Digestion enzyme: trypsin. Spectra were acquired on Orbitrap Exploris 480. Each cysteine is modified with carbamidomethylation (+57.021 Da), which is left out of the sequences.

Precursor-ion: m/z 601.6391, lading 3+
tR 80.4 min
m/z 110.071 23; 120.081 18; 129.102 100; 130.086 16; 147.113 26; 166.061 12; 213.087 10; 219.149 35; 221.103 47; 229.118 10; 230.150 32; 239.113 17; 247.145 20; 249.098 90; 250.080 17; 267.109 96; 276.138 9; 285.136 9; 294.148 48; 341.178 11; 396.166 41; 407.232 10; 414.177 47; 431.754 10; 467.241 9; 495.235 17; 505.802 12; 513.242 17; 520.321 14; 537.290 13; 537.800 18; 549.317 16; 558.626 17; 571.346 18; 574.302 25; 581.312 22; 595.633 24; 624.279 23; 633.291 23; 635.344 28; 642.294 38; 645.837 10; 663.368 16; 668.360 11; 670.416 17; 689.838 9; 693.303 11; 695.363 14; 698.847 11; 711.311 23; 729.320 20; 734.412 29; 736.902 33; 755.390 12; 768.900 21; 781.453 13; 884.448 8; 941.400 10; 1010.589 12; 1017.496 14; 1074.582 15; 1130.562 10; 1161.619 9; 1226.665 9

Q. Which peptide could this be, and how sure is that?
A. EHFVESPDKVDLIM[Oxidation]K
Posterior probability: 0.99

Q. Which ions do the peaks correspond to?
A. 129.102 y_1-H2O+, 267.109 b_2+, 249.098 b_2-H2O+, 294.148 y_2+, 414.177 b_3+, 396.166 b_3-H2O+, 642.294 b_5+, 219.149 internal-FV-CO, 736.902 y_13-CH4SO++, 230.150 y_2-CH4SO+, 734.412 y_6+, 635.344 y_5+, 147.113 y_1+, 595.633 parent-H2O+++, 110.071 imm H, 711.311 b_6-H2O+, 633.291 b_11-H2O++, 624.279 b_5-H2O+, 581.312 y_10++, 768.900 y_13++, 247.145 internal-FV, 729.320 b_6+, 120.081 imm F, 571.346 y_5-CH4SO+, 537.800 y_9++, 239.113 a_2+, 495.235 b_4-H2O+, 513.242 b_4+, 670.416 y_6-CH4SO+, 558.626 y_14+++, 549.317 y_10-CH4SO++, 663.368 y_12-CH4SO++, 130.086 y_1-NH3+, 1074.582 y_9+, 520.321 y_4+, 695.363 y_12++, 755.390 b_13++, 1010.589 y_9-CH4SO+, 668.360 internal-PDKVDL, 698.847 b_12++, 229.118 internal-VE, 407.232 y_3+, 941.400 b_8+, 431.754 y_7++, 213.087 internal-PD, 645.837 y_11++, 1161.619 y_10+, 1226.665 y_11-CH4SO+, 276.138 y_2-H2O+, 285.136 internal-HF, 689.838 b_12-H2O++